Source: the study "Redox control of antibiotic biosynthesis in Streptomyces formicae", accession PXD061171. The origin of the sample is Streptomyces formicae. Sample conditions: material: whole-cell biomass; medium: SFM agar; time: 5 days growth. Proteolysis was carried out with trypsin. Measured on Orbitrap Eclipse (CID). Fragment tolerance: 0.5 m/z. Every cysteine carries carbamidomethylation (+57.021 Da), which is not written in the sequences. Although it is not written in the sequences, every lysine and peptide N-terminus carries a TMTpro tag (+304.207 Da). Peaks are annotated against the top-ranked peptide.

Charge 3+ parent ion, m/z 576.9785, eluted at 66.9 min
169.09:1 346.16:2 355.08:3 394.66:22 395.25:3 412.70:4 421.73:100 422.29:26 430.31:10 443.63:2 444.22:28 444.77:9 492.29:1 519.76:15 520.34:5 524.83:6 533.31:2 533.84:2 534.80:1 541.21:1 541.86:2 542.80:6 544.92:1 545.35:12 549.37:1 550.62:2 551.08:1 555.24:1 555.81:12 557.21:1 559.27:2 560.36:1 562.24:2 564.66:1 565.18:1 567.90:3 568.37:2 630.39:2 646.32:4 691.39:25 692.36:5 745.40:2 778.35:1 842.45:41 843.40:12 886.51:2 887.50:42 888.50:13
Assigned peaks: y6 at 630.39; y7 at 745.40; y8 at 842.45; y8(2+) at 421.73; y10(2+) at 519.76; b2 at 562.24; b3 at 691.39; b4(2+) at 394.66; b5 at 887.50; b5(2+) at 444.22; y8-H2O(2+) at 412.70; b2-NH3 at 545.35; b3 13C at 692.36; y8 13C at 843.40; b5 13C at 888.50
Suggested sequence: WAEPVPDGPTVTR (confidence 90%)
Molecular formula: C72[13C]7H122N18[15N]2O23; Mass error: -1.8 ppm; Intensity explained: 73%; Protein: N-carbamoylputrescine amidase / Omega amidase (Nit2-like protein) (KY5_6701, A0A291QJ17); Location: 62-74; Order taken from the database: W1-A2, G8-R13